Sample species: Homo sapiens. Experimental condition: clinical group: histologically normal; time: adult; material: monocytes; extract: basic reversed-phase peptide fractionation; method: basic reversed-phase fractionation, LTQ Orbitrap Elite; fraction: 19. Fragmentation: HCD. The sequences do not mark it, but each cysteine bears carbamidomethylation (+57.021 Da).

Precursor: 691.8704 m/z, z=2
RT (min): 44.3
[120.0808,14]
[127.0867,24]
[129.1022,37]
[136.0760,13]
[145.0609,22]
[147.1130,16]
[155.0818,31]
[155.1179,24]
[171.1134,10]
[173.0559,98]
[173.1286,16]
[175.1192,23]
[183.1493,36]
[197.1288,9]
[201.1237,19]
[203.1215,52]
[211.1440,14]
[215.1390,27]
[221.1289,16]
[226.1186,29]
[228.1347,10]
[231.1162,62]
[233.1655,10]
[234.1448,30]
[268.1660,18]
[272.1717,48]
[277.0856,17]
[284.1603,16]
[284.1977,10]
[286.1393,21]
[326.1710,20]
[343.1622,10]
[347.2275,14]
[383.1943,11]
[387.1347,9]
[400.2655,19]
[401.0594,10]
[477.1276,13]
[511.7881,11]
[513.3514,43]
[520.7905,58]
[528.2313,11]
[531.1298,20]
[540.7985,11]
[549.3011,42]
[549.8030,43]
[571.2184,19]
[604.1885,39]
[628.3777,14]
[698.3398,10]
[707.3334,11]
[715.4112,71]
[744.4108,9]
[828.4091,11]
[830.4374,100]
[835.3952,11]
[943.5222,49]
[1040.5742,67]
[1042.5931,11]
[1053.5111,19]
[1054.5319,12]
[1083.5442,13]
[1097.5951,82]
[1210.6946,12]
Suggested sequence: [Carbamyl]-EIGPLDSDLKPR (99%)
Mods: carbamylation on the N-terminus
Calculated monoisotopic mass: 1381.7201 Da
Mass error: +4.4 ppm
Matched intensity: 59%
Backbone bonds with an ion: 11 of 11
Protein match: Retinoid-inducible serine carboxypeptidase (SCPEP1, Q9HB40)
Protein positions: 90-101
Taxon: Homo sapiens
Neutral mass: 1381.726 Da
Residues whose order the peaks leave open: none
Assignments: [(830.4374, "y7"), (173.0559, "b1"), (1097.5951, "y10"), (715.4112, "y6"), (1040.5742, "y9"), (520.7905, "y9(2+)"), (943.5222, "y8"), (272.1717, "y2"), (513.3514, "y4"), (549.8030, "y10(2+)+i"), (549.3011, "y10(2+)"), (183.1493, "internal PL-CO"), (155.0818, "internal GP"), (127.0867, "internal GP-CO"), (175.1192, "y1"), (145.0609, "a1"), (286.1393, "b2"), (326.1710, "internal PLD"), (400.2655, "y3"), (268.1660, "internal IGP"), (211.1440, "internal PL"), (628.3777, "y5"), (383.1943, "internal GPLD"), (528.2313, "internal PLDSD"), (511.7881, "y9-H2O(2+)"), (343.1622, "b3"), (171.1134, "internal IG")]